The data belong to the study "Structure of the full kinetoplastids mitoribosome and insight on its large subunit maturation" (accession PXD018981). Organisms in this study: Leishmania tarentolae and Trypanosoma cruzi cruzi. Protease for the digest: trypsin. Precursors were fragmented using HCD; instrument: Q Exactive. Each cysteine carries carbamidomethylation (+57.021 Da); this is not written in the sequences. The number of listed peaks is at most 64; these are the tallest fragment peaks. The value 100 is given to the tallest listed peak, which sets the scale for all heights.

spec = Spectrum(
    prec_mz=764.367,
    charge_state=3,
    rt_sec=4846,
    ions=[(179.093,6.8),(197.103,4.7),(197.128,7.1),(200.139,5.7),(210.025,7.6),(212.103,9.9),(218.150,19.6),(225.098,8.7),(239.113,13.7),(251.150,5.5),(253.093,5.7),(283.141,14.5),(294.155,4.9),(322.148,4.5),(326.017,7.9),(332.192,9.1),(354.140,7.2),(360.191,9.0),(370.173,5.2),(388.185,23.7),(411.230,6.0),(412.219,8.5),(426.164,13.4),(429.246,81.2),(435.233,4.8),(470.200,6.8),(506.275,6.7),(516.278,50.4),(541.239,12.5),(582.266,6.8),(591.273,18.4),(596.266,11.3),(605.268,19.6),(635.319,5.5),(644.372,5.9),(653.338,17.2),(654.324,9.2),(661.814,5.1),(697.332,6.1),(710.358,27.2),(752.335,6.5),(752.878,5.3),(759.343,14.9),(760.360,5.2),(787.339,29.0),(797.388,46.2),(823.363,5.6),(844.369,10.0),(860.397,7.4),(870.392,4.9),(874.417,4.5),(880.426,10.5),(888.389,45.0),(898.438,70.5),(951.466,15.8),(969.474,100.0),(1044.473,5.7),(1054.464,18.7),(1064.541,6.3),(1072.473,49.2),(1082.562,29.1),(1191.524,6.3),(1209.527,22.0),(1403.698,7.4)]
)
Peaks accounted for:
mz,ion
197.103,internal SH-CO
197.128,a2
200.139,y2-H2O
212.103,internal PN
218.150,y2
225.098,internal SH
239.113,internal HT
251.150,internal HL
253.093,internal DH
283.141,internal PNA
322.148,internal PSH
332.192,y3
354.140,internal DHT
360.191,a3
370.173,b3-H2O
388.185,b3
412.219,y4-NH3
426.164,internal YFD
429.246,y4
435.233,internal PSHL
506.275,internal PSHLA
516.278,y5
596.266,b10-H2O++
605.268,b10++
635.319,y6-H2O
653.338,y6
661.814,b11++
697.332,b12++
710.358,y7
752.878,y15++
759.343,a6
787.339,b6
797.388,y8
860.397,a7
880.426,y9-H2O
888.389,b7
898.438,y9
951.466,y10-H2O
969.474,y10
1044.473,a9
1054.464,b9-H2O
1064.541,y11-H2O
1072.473,b9
1082.562,y11
1191.524,b10-H2O
1209.527,b10
1403.698,y14
Assignment: [-17.0265]-QLYFDHTPSHLATSGHSPNAK
Match confidence: confident, 99%
Molecular formula: C102H147N29O32
Share of listed intensity explained: 87%
Cleavages seen: 14 of 20
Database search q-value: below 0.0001
From protein: Uncharacterized protein (LtaPh_3007200, A0A640KLP6)
Precursor neutral mass: 2290.079 Da
Order taken from the database: Q1-Y3, F4-H6, P8-S9, A20-K21